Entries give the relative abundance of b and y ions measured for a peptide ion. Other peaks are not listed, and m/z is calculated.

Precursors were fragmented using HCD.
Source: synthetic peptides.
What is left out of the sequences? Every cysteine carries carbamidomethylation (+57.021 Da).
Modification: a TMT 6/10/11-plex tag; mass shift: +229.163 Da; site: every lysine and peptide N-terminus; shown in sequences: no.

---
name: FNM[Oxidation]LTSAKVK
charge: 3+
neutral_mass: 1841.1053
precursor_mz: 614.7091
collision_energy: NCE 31
peakList:
  - [376.276, 100, "y1"]
  - [377.239, 60, "b1"]
  - [416.805, 30, "y3^2+"]
  - [452.323, 34, "y4^2+"]
  - [475.344, 51, "y2"]
  - [491.282, 44, "b2"]
  - [495.839, 97, "y5^2+"]
  - [546.363, 53, "y6^2+"]
  - [602.905, 49, "y7^2+"]
  - [676.423, 19, "y8^2+"]
  - [684.391, 31, "b8^2+"]
  - [733.444, 66, "y9^2+"]
  - [733.926, 78, "b9^2+"]
  - [751.401, 14, "b4"]
  - [832.602, 21, "y3"]
  - [852.449, 11, "b5"]
  - [903.639, 12, "y4"]
  - [990.671, 24, "y5"]
  - [1091.719, 14, "y6"]
  - [1465.881, 10, "y9"]
  - [1466.844, 9, "b9"]

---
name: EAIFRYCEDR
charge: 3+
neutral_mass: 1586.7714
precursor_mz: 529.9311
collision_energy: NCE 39
peakList:
  - [175.119, 100, "y1"]
  - [290.113, 2, "y4^2+"]
  - [290.146, 29, "y2"]
  - [359.213, 20, "b1"]
  - [371.645, 3, "y5^2+"]
  - [419.188, 9, "y3"]
  - [423.755, 15, "b5^2+"]
  - [430.250, 47, "b2"]
  - [449.695, 2, "y6^2+"]
  - [523.230, 3, "y7^2+"]
  - [543.334, 47, "b3"]
  - [579.219, 20, "y4"]
  - [579.772, 3, "y8^2+"]
  - [585.302, 8, "b7^2+"]
  - [615.290, 21, "y9^2+"]
  - [649.824, 16, "b8^2+"]
  - [690.402, 9, "b4"]
  - [707.337, 48, "b9^2+"]
  - [742.282, 28, "y5"]

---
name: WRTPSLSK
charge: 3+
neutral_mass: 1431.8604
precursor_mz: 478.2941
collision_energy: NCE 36
peakList:
  - [232.158, 2, "y2^2+"]
  - [286.679, 28, "b2^2+"]
  - [288.700, 1, "y3^2+"]
  - [337.203, 10, "b3^2+"]
  - [376.276, 31, "y1"]
  - [380.742, 6, "y5^2+"]
  - [416.250, 10, "b1"]
  - [429.245, 10, "b5^2+"]
  - [431.266, 2, "y6^2+"]
  - [463.308, 100, "y2"]
  - [485.787, 5, "b6^2+"]
  - [509.316, 5, "y7^2+"]
  - [529.303, 7, "b7^2+"]
  - [572.351, 3, "b2"]
  - [576.392, 36, "y3"]
  - [663.424, 28, "y4"]
  - [673.398, 4, "b3"]
  - [760.477, 39, "y5"]
  - [857.483, 2, "b5"]
  - [861.524, 10, "y6"]
  - [970.567, 3, "b6"]
  - [1057.599, 3, "b7"]

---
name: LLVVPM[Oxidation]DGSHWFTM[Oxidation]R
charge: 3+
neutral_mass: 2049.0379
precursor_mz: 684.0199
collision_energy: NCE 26
peakList:
  - [175.119, 9, "y1"]
  - [322.154, 2, "y2"]
  - [343.254, 10, "b1"]
  - [423.202, 9, "y3"]
  - [447.208, 25, "y6^2+"]
  - [456.338, 12, "b2"]
  - [490.724, 6, "y7^2+"]
  - [519.235, 58, "y8^2+"]
  - [555.407, 40, "b3"]
  - [570.270, 19, "y4"]
  - [576.748, 5, "y9^2+"]
  - [647.855, 31, "b10^2+"]
  - [654.475, 100, "b4"]
  - [698.792, 72, "y11^2+"]
  - [740.895, 15, "b11^2+"]
  - [748.326, 4, "y12^2+"]
  - [756.350, 32, "y5"]
  - [797.861, 2, "y13^2+"]
  - [814.429, 9, "b12^2+"]
  - [854.403, 4, "y14^2+"]
  - [864.953, 3, "b13^2+"]
  - [893.409, 9, "y6"]
  - [898.563, 2, "b6"]
  - [938.470, 4, "b14^2+"]
  - [980.441, 4, "y7"]
  - [1013.590, 21, "b7"]
  - [1037.462, 5, "y8"]
  - [1070.612, 2, "b8"]
  - [1152.489, 5, "y9"]
  - [1157.644, 9, "b9"]
  - [1396.577, 6, "y11"]

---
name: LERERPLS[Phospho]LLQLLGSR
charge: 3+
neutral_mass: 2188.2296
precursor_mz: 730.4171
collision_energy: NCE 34
peakList:
  - [175.119, 55, "y1"]
  - [262.151, 5, "y2"]
  - [314.703, 5, "b3^2+"]
  - [319.172, 16, "y3"]
  - [343.254, 13, "b1"]
  - [379.224, 7, "b4^2+"]
  - [432.257, 13, "y4"]
  - [457.274, 100, "b5^2+"]
  - [472.297, 26, "b2"]
  - [545.341, 15, "y5"]
  - [562.343, 25, "b7^2+"]
  - [628.398, 17, "b3"]
  - [645.842, 3, "b8^2+"]
  - [673.399, 34, "y6"]
  - [716.905, 8, "y12^2+"]
  - [757.441, 12, "b4"]
  - [758.926, 14, "b10^2+"]
  - [786.483, 25, "y7"]
  - [859.477, 6, "y14^2+"]
  - [879.497, 11, "b12^2+"]
  - [899.567, 31, "y8"]

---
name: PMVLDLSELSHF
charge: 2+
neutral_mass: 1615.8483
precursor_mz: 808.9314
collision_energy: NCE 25
peakList:
  - [303.145, 61, "y2"]
  - [390.177, 35, "y3"]
  - [503.261, 15, "y4"]
  - [557.332, 9, "b3"]
  - [726.392, 100, "b11^2+"]
  - [785.443, 39, "b5"]
  - [832.420, 15, "y7"]
  - [985.559, 7, "b7"]
  - [1114.602, 18, "b8"]
  - [1227.686, 32, "b9"]
  - [1314.718, 53, "b10"]

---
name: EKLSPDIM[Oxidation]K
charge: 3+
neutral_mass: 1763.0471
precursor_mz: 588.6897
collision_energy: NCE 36
peakList:
  - [318.701, 2, "y3^2+"]
  - [358.739, 18, "b2^2+"]
  - [359.213, 7, "b1"]
  - [376.276, 18, "y1"]
  - [415.281, 27, "b3^2+"]
  - [424.741, 7, "y5^2+"]
  - [458.797, 80, "b4^2+"]
  - [507.323, 2, "b5^2+"]
  - [523.311, 6, "y2"]
  - [564.837, 100, "b6^2+"]
  - [621.379, 11, "b7^2+"]
  - [636.395, 9, "y3"]
  - [694.897, 2, "b8^2+"]
  - [703.428, 2, "y8^2+"]
  - [716.471, 3, "b2"]
  - [751.422, 2, "y4"]
  - [829.555, 4, "b3"]
  - [848.475, 6, "y5"]
  - [916.587, 6, "b4"]
  - [935.507, 2, "y6"]
  - [1128.667, 6, "b6"]
  - [1241.751, 2, "b7"]

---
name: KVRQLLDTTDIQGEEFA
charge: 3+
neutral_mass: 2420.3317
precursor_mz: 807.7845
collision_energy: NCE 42
peakList:
  - [237.123, 13, "y2"]
  - [421.802, 4, "b3^2+"]
  - [485.832, 3, "b4^2+"]
  - [542.374, 4, "b5^2+"]
  - [587.428, 4, "b1"]
  - [598.916, 6, "b6^2+"]
  - [656.429, 52, "b7^2+"]
  - [686.497, 1, "b2"]
  - [706.953, 4, "b8^2+"]
  - [757.477, 6, "b9^2+"]
  - [814.990, 100, "b10^2+"]
  - [871.532, 5, "b11^2+"]
  - [935.562, 2, "b12^2+"]
  - [964.073, 2, "b13^2+"]
  - [1083.740, 1, "b5"]
  - [1311.851, 2, "b7"]
  - [1628.974, 2, "b10"]

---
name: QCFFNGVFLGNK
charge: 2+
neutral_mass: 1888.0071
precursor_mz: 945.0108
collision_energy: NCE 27
peakList:
  - [358.229, 73, "b1"]
  - [376.276, 71, "y1"]
  - [490.319, 25, "y2"]
  - [518.259, 48, "b2"]
  - [547.340, 98, "y3"]
  - [660.424, 60, "y4"]
  - [665.328, 38, "b3"]
  - [807.493, 100, "y5"]
  - [812.396, 43, "b4"]
  - [926.439, 38, "b5"]
  - [963.582, 45, "y7"]
  - [983.461, 33, "b6"]
  - [1077.625, 37, "y8"]
  - [1082.529, 54, "b7"]
  - [1224.694, 21, "y9"]
  - [1229.598, 32, "b8"]
  - [1342.682, 21, "b9"]
  - [1371.762, 18, "y10"]
  - [1531.793, 17, "y11"]

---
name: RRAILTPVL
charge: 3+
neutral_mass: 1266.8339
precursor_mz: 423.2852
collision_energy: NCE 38
peakList:
  - [132.102, 95, "y1"]
  - [271.690, 14, "b2^2+"]
  - [307.208, 19, "b3^2+"]
  - [363.750, 29, "b4^2+"]
  - [420.292, 62, "b5^2+"]
  - [470.816, 100, "b6^2+"]
  - [519.343, 48, "b7^2+"]
  - [568.877, 10, "b8^2+"]